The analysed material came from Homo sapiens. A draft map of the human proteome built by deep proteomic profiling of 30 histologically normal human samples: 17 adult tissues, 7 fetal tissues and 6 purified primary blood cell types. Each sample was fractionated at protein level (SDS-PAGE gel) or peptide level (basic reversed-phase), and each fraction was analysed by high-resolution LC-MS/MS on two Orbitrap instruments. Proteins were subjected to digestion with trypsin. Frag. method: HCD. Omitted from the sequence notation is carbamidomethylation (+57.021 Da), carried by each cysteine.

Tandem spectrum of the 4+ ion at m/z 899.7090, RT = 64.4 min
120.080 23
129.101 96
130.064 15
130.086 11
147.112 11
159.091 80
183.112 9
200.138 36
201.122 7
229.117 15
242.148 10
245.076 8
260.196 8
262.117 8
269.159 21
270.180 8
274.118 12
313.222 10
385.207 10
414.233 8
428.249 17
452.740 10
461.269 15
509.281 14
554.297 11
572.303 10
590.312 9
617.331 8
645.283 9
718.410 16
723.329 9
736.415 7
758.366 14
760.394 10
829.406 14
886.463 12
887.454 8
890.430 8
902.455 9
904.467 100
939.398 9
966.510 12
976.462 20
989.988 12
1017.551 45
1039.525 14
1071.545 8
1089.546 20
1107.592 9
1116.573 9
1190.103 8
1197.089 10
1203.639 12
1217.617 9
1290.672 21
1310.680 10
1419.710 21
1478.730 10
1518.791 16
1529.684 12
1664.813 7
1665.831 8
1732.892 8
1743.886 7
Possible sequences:
1. AKLDENSAFLQFNWKADVVESWIGEKENSLK [99%]
Molecular formula: C163H247N41O51
Calculated monoisotopic mass: 3594.7995 Da
Precursor mass error: +2.1 ppm
Protein: Spectrin alpha chain, non-erythrocytic 1 (SPTAN1, Q13813)
Neutral mass: 3594.807 Da
Peaks accounted for:
| m/z | ion |
|---|---|
| 120.080 | imm F |
| 129.101 | y1-H2O |
| 130.086 | y1-NH3 |
| 147.112 | y1 |
| 159.091 | imm W |
| 183.112 | b2-NH3 |
| 200.138 | b2 |
| 201.122 | SL internal |
| 229.117 | LD internal |
| 242.148 | LQ internal |
| 245.076 | DE internal |
| 260.196 | y2 |
| 262.117 | FN internal |
| 274.118 | SW internal |
| 313.222 | b3 |
| 385.207 | ADVV internal |
| 414.233 | KADV internal |
| 428.249 | b4 |
| 452.740 | y8++ |
| 461.269 | y4 |
| 509.281 | y9++ |
| 572.303 | y5-H2O |
| 590.312 | y5 |
| 718.410 | y6 |
| 758.366 | b7 |
| 829.406 | b8 |
| 886.463 | y8-H2O |
| 887.454 | y8-NH3 |
| 902.455 | y16++ |
| 904.467 | y8 |
| 966.510 | y17++ |
| 976.462 | b9 |
| 989.988 | b17++ |
| 1017.551 | y9 |
| 1039.525 | b18++ |
| 1071.545 | b10-H2O |
| 1089.546 | b10 |
| 1116.573 | y19++ |
| 1190.103 | y20++ |
| 1197.089 | b21++ |
| 1203.639 | y10 |
| 1217.617 | b11 |
| 1290.672 | y11 |
| 1310.680 | y22++ |
| 1419.710 | y12 |
| 1478.730 | b13 |
| 1518.791 | y13 |
| 1664.813 | b14 |
| 1732.892 | y15 |